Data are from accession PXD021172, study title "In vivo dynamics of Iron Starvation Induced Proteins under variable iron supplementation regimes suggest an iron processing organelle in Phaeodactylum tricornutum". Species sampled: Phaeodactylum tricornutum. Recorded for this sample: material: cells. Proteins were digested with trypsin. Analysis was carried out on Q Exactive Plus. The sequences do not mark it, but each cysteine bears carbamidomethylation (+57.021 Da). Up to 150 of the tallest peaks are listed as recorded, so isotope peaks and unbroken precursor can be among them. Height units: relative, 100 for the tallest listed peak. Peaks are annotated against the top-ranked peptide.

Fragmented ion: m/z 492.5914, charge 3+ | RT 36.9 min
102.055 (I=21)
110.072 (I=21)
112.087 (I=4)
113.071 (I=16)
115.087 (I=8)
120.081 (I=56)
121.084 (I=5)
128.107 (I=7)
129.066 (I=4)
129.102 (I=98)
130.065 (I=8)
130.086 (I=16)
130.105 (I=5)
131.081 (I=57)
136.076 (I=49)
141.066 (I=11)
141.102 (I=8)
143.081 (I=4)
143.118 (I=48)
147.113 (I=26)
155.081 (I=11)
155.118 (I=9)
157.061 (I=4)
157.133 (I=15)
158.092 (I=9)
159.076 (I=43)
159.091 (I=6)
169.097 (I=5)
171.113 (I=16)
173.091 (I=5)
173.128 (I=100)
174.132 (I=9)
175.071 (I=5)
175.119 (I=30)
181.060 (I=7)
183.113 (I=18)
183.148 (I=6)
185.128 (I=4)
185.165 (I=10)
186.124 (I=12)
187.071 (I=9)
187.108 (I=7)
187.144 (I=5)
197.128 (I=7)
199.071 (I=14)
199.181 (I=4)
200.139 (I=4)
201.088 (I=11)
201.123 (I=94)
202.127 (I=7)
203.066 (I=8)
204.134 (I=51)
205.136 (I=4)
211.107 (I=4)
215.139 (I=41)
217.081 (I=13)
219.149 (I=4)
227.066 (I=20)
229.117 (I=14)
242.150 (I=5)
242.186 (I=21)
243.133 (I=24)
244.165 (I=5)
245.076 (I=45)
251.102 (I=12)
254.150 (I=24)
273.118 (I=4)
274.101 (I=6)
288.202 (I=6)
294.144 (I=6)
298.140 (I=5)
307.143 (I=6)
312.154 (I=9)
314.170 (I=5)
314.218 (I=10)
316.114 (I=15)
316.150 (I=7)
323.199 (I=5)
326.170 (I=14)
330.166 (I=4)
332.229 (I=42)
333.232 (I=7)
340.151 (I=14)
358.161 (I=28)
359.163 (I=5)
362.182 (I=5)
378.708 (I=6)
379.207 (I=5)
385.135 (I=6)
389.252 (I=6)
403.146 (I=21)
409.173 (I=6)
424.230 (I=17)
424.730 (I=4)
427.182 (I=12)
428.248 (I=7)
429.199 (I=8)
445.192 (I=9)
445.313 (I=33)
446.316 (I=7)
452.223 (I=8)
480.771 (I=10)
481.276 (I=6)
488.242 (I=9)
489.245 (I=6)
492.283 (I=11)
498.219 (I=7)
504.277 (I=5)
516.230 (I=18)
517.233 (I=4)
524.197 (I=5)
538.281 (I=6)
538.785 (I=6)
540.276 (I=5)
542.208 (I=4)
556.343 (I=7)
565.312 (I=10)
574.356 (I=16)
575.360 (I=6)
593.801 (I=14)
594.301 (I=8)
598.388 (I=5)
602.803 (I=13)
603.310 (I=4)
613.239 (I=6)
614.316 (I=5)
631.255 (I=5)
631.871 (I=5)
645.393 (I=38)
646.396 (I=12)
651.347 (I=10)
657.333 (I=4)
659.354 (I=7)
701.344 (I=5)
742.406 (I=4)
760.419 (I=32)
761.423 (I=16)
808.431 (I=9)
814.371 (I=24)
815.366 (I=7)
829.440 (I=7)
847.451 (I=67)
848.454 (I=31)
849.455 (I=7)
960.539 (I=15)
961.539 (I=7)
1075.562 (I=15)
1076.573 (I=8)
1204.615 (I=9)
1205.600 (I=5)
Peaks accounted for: 147.113 y1 +K | 204.134 y2 +G | 332.229 y3 +K | 445.313 y4 +L | 574.356 y5 +E | 645.393 y6 +A | 323.199 y6 2+ | 760.419 y7 +D | 847.451 y8 +S | 424.230 y8 2+ | 960.539 y9 +L | 480.771 y9 2+ | 1075.562 y10 +D | 538.281 y10 2+ | 1204.615 y11 +E | 602.803 y11 2+ | 659.354 y12 2+ +I | 159.076 b2 +AS | 516.230 b5 +IED | 129.102 y1-H2O | 130.086 y1-NH3 | 186.124 y2-H2O | 187.108 y2-NH3 | 314.218 y3-H2O | 556.343 y5-H2O | 742.406 y7-H2O | 829.440 y8-H2O | 593.801 y11-H2O 2+ | 141.066 b2-H2O | 254.150 b3-H2O | 498.219 b5-H2O | 131.081 a2 | 244.165 a3 | 274.101 internal SDA | 298.140 internal DLS-H2O | 312.154 internal SIE-H2O | 314.170 internal AEL | 316.114 internal DAE | 316.150 internal DLS | 330.166 internal SIE | 340.151 internal IED-H2O | 358.161 internal IED | 403.146 internal SDAE | 428.248 internal ELKG | 429.199 internal DAEL | 445.192 internal SIED | 102.055 imm. E | 130.105 y1-H2O isotope | 205.136 y2 isotope | 333.232 y3 isotope | 359.163 internal IED isotope | 424.730 y8 2+ isotope | 446.316 y4 isotope | 481.276 y9 2+ isotope | 517.233 b5 isotope | 538.785 y10 2+ isotope | 575.360 y5 isotope | 594.301 y11-H2O 2+ isotope | 603.310 y11 2+ isotope | 646.396 y6 isotope | 761.423 y7 isotope | 848.454 y8 isotope | 849.455 y8 2nd isotope | 961.539 y9 isotope | 1076.573 y10 isotope
Putative peptide: ASIEDLSDAELKGK
Est. probability: 99%
Theoretical neutral mass: 1474.7515 Da
Mass error: +0.6 ppm
Intensity explained: 49%
Bonds covered: 12 of 13
From protein: Phosphoglycerate kinase (PGK1, Q9M7P7)
Order not shown by the fragments: A1-S2